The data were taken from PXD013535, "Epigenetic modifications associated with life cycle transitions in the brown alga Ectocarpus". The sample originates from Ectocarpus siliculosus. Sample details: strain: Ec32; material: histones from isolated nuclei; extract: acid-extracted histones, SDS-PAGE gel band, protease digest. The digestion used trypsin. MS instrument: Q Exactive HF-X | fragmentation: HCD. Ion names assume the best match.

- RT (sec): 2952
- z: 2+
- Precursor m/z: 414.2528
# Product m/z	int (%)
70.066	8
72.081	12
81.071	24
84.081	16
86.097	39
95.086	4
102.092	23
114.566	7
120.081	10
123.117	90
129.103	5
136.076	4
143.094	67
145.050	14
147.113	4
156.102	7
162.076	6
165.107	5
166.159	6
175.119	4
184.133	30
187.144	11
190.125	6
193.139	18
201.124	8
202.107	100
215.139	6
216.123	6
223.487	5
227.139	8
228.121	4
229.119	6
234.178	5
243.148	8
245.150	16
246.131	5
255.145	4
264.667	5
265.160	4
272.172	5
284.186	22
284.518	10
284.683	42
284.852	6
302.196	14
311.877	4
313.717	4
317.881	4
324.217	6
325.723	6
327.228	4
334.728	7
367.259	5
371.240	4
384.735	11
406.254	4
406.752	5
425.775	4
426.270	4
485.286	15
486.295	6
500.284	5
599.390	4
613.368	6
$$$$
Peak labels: 175.119 (y1); 272.172 (y2); 371.240 (y3); 500.284 (y4); 613.368 (y5); 215.139 (b2); 255.145 (y2-17); 187.144 (a2); 70.066 (imm P); 72.081 (imm V); 86.097 (imm L/I)
Best candidate: ITIEVPR - likely
Observed mass: 826.491 Da